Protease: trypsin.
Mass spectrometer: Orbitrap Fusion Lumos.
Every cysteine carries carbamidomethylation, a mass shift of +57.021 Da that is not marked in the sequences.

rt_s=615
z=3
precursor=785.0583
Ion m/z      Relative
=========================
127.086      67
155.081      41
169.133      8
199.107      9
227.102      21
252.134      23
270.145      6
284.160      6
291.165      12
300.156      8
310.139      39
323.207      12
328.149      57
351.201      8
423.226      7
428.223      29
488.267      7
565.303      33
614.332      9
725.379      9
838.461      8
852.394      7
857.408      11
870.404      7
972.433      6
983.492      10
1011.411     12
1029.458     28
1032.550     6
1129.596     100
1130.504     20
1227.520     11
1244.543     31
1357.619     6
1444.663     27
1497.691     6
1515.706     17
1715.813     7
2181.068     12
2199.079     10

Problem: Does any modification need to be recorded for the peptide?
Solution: No modification to report.

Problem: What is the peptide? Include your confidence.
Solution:
1) GPPVSSLSLASLNTGDNESVHSGK (very high)

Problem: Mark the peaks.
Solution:
y3	291.165
y4	428.223
y8	857.408
y9	972.433
y10	1029.458
y11	1130.504
y12	1244.543
y13	1357.619
y14	1444.663
y15	1515.706
y17	1715.813
y22	2199.079
b2	155.081
b3	252.134
b4	351.201
b8	725.379
b9	838.461
y12-NH3	1227.520
y15-H2O	1497.691
y22-H2O	2181.068
a2	127.086
a4	323.207
int. PVS	284.160

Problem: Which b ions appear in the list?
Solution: b2, b3, b4, b8 and b9.

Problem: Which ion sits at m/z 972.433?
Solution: m/z 972.433, ion y9, the last 9 residues (DNESVHSGK), charge 1+.

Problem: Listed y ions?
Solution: y3, y4, y8, y9, y10, y11, y12, y13, y14, y15, y17 and y22.

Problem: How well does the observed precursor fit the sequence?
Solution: The m/z calculates to 785.0592, so the error is -1.1 ppm.